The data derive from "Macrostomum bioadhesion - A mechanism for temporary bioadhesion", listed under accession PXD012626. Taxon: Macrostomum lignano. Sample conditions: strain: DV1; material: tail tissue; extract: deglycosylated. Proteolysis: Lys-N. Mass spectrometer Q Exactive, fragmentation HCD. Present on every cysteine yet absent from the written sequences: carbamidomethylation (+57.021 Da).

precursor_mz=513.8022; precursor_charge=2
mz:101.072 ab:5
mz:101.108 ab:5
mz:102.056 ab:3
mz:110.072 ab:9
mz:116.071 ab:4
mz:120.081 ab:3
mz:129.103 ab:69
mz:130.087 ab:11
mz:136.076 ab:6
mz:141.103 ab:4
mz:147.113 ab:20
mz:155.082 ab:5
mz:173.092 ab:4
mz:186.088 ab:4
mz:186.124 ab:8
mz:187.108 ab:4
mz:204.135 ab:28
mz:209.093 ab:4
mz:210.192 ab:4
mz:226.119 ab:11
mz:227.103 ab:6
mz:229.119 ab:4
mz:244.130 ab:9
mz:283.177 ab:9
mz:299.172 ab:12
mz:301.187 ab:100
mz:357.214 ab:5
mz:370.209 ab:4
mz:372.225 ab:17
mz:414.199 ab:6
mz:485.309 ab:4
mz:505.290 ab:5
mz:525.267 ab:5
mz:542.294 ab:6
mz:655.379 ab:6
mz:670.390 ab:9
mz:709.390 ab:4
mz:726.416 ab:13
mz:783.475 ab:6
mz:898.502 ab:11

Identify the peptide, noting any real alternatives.
KDLGQLAPGK, probability 0.99

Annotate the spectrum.
101.07: immonium Q | 101.11: a(1) | 129.10: y(1)-H2O | 130.09: y(1)-NH3 | 147.11: y(1) | 155.08: internal-PG | 186.09: internal-GQ | 186.12: y(2)-H2O | 187.11: y(2)-NH3 | 204.14: y(2) | 226.12: b(2)-H2O | 227.10: b(2)-NH3 | 229.12: internal-DL | 244.13: b(2) | 283.18: y(3)-H2O | 299.17: internal-LGQ | 301.19: y(3) | 357.21: b(3) | 370.21: internal-GQLA | 372.23: y(4) | 414.20: internal-DLGQ | 485.31: y(5) | 505.29: prec-NH3++ | 525.27: b(5)-NH3 | 542.29: b(5) | 655.38: b(6) | 670.39: y(7) | 709.39: b(7)-NH3 | 726.42: b(7) | 783.48: y(8) | 898.50: y(9)

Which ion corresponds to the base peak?
That's y(3) at m/z 301.187, in other words the last 3 residues (PGK), charge 1+.

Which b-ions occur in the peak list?
b2, b3, b5, b6 and b7.

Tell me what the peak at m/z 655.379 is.
For m/z 655.379, the assignment is b(6): the first 6 residues (KDLGQL), charge 1+.